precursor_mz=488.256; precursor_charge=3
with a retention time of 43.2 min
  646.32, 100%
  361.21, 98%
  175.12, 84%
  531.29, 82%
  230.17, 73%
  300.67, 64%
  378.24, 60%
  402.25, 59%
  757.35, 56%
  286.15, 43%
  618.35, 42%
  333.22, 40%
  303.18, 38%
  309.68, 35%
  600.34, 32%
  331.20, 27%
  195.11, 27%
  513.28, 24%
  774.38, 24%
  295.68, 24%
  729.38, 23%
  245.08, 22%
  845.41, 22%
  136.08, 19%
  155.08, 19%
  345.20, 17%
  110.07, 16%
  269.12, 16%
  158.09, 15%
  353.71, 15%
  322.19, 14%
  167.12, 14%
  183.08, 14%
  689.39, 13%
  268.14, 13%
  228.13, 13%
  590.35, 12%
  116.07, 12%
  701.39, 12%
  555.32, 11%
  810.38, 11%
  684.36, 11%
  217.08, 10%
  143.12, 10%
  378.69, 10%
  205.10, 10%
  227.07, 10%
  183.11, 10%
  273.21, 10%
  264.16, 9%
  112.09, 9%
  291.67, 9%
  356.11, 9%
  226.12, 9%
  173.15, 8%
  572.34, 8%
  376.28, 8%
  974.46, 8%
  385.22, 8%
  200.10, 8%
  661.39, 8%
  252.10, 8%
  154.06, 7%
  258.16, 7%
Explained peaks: {"112.09": "immonium R-NH3", "158.09": "y1-NH3", "175.12": "y1", "200.10": "int AQ", "217.08": "int DE-CO", "227.07": "int DE-H2O", "228.13": "int VQ", "230.17": "intact tag", "245.08": "int DE", "286.15": "y2-NH3", "300.67": "b3-H2O++", "303.18": "y2", "309.68": "b3++", "345.20": "b4++", "378.69": "y6-H2O++", "385.22": "y3-NH3", "402.25": "y3", "513.28": "y4-H2O", "531.29": "y4", "590.35": "a3", "600.34": "b3-H2O", "618.35": "b3", "646.32": "y5", "661.39": "a4", "689.39": "b4", "757.35": "y6-NH3", "774.38": "y6", "845.41": "y7", "974.46": "y8"}
What it could be:
* MK[TMT6plex]EAQDEVQR | 0.99
Modifications: a TMT 6/10/11-plex tag on K2
Calculated monoisotopic mass: 1461.7449 Da
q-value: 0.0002
Protein: Calreticulin (Calr, P29413)
Neutral mass: 1461.746 Da

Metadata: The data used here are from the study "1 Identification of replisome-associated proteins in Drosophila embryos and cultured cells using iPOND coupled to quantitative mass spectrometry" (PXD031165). Source species: Drosophila melanogaster. Sample details: extract: iPOND streptavidin pull-down of EdU-labelled nascent chromatin; multiplexed conditions: EdU pulse and thymidine chase replicates. Protease for the digest: trypsin. Peptides were fragmented with HCD.